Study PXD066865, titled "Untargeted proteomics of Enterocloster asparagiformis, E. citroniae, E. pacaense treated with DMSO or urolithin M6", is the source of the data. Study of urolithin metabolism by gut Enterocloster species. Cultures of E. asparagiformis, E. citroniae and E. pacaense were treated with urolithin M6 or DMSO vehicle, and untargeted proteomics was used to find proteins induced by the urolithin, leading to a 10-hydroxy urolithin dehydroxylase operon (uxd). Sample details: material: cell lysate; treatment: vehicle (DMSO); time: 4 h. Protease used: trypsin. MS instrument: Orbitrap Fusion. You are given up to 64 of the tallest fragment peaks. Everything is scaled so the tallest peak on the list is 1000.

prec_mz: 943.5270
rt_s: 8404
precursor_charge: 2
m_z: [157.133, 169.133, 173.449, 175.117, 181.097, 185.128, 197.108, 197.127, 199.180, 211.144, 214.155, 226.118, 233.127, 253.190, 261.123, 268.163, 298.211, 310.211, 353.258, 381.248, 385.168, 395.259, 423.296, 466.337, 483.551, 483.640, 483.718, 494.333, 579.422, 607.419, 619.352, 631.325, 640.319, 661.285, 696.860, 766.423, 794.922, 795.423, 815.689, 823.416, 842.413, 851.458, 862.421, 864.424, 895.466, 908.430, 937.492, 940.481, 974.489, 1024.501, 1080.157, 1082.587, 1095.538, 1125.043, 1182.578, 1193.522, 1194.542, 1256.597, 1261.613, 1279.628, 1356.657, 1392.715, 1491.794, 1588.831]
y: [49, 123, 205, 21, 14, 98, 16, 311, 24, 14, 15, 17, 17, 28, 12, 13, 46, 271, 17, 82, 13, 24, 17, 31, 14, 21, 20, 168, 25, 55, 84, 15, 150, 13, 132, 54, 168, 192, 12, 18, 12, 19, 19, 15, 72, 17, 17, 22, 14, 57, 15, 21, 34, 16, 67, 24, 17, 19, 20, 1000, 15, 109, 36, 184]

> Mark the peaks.
157.133 a2
169.133 PV-CO internal
175.117 y1
185.128 b2
197.127 PV internal
211.144 IP internal
233.127 PY-CO internal
261.123 PY internal
298.211 b3
310.211 IPV internal
385.168 PSAE internal
395.259 b4
423.296 LIPV internal
466.337 a5
494.333 b5
579.422 a6
607.419 b6
619.352 y5
640.319 y11++
661.285 PSAEEF internal
696.860 y12++
766.423 y6
794.922 y14++
795.423 y14++ M+1
851.458 y15++
895.466 y7
1024.501 y8
1095.538 y9
1182.578 y10
1261.613 y11-H2O
1279.628 y11
1392.715 y12
1491.794 y13
1588.831 y14

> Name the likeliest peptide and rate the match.
1. ALIPVLPSAEEFPYAIR (99%)

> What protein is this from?
Polyribonucleotide nucleotidyltransferase (pnp, A0ABV2G450, Enterocloster citroniae), residues 408 to 424 (shared; other genes: 1).

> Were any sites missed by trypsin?
Zero missed sites.

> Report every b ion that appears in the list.
b2, b3, b4, b5 and b6.

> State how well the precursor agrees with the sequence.
+2.4 ppm, based on a calculated m/z of 943.5247.